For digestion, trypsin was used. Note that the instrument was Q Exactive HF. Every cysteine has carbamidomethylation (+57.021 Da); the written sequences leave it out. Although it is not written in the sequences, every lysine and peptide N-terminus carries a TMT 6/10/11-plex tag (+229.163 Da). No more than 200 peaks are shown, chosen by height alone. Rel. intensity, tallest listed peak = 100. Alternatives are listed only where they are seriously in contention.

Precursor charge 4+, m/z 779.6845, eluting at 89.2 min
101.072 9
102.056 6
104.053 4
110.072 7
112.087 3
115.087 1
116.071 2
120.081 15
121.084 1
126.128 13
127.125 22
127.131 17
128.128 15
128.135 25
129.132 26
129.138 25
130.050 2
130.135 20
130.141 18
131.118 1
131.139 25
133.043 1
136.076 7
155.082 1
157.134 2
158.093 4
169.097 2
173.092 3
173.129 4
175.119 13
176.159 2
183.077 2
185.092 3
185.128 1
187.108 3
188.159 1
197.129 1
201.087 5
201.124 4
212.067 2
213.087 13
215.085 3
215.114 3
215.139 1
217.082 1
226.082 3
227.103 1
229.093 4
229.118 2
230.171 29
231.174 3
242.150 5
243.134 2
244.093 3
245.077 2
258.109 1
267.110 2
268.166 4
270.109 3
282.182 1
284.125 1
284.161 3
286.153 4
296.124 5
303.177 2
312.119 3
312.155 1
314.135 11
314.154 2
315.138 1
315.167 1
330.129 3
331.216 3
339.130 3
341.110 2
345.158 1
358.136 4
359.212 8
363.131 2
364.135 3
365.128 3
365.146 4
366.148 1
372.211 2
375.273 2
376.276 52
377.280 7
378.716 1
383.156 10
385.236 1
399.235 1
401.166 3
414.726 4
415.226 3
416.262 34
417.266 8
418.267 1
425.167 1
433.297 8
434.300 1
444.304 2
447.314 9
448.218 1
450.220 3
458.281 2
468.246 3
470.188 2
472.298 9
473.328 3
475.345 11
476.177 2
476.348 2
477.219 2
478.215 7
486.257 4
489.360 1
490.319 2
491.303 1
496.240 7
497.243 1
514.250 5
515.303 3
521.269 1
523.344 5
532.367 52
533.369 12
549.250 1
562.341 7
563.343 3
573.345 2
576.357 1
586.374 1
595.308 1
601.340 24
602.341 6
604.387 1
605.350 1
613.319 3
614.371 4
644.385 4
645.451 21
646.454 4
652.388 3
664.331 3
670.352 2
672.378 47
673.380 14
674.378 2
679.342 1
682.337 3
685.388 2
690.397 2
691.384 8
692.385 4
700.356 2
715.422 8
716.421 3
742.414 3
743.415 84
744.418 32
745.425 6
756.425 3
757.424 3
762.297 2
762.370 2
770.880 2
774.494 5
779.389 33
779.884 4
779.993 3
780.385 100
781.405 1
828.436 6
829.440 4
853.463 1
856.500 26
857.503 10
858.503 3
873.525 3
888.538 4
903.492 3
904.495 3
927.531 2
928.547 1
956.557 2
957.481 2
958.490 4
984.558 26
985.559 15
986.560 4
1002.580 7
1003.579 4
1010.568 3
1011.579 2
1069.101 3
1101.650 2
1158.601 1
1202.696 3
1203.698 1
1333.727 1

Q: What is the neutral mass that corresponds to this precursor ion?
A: Multiplying (m/z − 1.00728) by 4 gives a neutral mass of 3114.709 Da.

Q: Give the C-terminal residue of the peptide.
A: K = lysine.

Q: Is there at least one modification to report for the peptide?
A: No modifications to list.

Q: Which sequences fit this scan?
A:
#1 ELEAAIQPDTSLVSVMTVNNEIGVK - secure, 99%

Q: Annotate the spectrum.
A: imm(Q) (101.072); imm(E) (102.056); imm(M) (104.053); reporter (126.128); reporter (127.125); reporter (127.131); reporter (128.128); reporter (128.135); reporter (129.132); reporter (129.138); reporter (130.135); reporter (130.141); reporter (131.139); int(AI-28) (157.134); int(VS-18) (169.097); int(EA-28) (173.092); int(SL-28) (173.129); int(EA-18) (183.077); int(PD-28) (185.092); int(AI) (185.128); int(VS) (187.108); int(EA) (201.087); int(SL) (201.124); int(PD) (213.087); int(LE-28) (215.139); int(DT) (217.082); int(NE-18) (226.082); int(NN) (229.093); cleaved tag (230.171); cleaved tag isotope (231.174); int(IQ) (242.150); int(LE) (243.134); int(NE) (244.093); int(PDT-18) (296.124); int(PDT) (314.135); int(PDT) isotope (315.138); int(TVN) (315.167); a1 (331.216); int(NNE) (358.136); b1 (359.212); y1 (376.276); y1 isotope (377.280); int(PDTS) (401.166); a2 (444.304); b2 (472.298); y2 (475.345); y2 isotope (476.348); int(PDTSL) (514.250); y3 (532.367); y3 isotope (533.369); a3 (573.345); b3 (601.340); b3 isotope (602.341); int(PDTSLV) (613.319); a4 (644.385); y4 (645.451); y4 isotope (646.454); b4 (672.378); b4 isotope (673.380); b4 2nd isotope (674.378); a5 (715.422); a5 isotope (716.421); b5 (743.415); b5 isotope (744.418); b5 2nd isotope (745.425); y5 (774.494); b6 (856.500); b6 isotope (857.503); b6 2nd isotope (858.503); y6 (888.538); a7 (956.557); b7 (984.558); b7 isotope (985.559); b7 2nd isotope (986.560); y7 (1002.580); y7 isotope (1003.579); y8 (1101.650); y9 (1202.696); y9 isotope (1203.698); y10 (1333.727)

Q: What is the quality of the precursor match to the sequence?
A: m/z calculated: 779.6795. Resulting error: +6.4 ppm.